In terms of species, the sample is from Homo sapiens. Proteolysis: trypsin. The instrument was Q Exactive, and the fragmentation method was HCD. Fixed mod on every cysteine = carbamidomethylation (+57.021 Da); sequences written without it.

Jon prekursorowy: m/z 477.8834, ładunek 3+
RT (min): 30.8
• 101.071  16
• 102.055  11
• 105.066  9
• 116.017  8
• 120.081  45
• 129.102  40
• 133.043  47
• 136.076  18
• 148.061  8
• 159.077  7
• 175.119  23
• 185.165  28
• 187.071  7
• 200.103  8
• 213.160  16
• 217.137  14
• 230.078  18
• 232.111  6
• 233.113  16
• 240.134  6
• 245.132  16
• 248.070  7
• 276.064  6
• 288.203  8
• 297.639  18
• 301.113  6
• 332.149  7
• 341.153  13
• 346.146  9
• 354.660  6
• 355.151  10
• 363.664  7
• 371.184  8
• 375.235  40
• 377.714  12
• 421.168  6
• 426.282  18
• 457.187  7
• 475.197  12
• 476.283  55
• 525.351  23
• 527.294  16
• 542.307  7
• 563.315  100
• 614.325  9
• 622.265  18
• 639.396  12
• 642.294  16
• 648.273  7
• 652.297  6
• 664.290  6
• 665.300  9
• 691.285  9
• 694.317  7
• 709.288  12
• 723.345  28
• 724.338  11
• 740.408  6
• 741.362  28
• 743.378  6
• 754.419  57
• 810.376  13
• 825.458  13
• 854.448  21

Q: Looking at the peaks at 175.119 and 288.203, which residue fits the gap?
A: The match is leucine or isoleucine (L/I): gap 113.084, residue mass 113.084.

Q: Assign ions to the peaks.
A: y1 (175.119), y2 (288.203), y3 (375.235), y4 (476.283), y5 (563.315), y6 (723.345), y7 (810.376), b2 (276.064), b4 (475.197), b5 (622.265), b6^2+ (355.151), b4-18 (457.187), b6-18 (691.285), b6-18^2+ (346.146), a1 (133.043), a2 (248.070), imm. F (120.081)

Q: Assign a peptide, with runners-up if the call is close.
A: CDKAFSCSTSLR - 99%

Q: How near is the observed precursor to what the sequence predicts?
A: The calculated m/z is 477.8834, so the error is +0.1 ppm.